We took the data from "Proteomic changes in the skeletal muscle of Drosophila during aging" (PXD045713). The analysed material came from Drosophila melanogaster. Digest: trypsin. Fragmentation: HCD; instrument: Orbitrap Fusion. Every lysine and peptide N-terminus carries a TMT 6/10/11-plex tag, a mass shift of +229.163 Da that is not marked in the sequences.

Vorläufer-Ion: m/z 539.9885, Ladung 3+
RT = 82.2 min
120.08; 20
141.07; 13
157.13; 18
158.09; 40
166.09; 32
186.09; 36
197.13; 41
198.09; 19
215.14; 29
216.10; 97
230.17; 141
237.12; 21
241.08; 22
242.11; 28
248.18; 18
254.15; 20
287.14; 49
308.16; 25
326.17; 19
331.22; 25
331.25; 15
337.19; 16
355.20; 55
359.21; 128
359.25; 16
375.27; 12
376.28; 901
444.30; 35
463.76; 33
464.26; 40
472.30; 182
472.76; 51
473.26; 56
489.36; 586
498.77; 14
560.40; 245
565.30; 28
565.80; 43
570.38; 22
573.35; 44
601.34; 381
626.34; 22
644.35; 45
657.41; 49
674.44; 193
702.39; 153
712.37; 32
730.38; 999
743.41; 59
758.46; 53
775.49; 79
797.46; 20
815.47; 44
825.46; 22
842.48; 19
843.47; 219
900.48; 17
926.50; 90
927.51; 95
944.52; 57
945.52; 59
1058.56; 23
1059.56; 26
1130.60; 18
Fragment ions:
y(1) +K 376.28
y(2) +I 489.36
y(3) +A 560.40
y(4) +N 674.44
y(5) +T 775.49
b(1) +E 359.21
b(2) +I 472.30
b(3) +E 601.34
b(4) +E 730.38
b(5) +I 843.47
b(6) +T 944.52
b(7) +N 1058.56
y(1)-NH3 359.25
y(4)-NH3 657.41
y(5)-NH3 758.46
b(4)-H2O 712.37
b(5)-H2O 825.46
b(6)-H2O 926.50
a(1) 331.22
a(2) 444.30
a(3) 573.35
a(4) 702.39
a(5) 815.47
NA-CO internal 158.09
NA internal 186.09
IT-H2O internal 197.13
TN-H2O internal 198.09
IT internal 215.14
TN internal 216.10
TNA internal 287.14
cleaved tag 230.17
b(6)-H2O M+1 927.51
b(6) M+1 945.52
b(7) M+1 1059.56
Peptide call: EIEEITNAIK
Conf.: 99%
Molecular formula: C66[13C]8H126N14[15N]2O23 | Theoretical neutral mass: 1616.9391 Da | Matched intensity: 86% | Bonds covered: 9 of 9 | Order taken from the database: none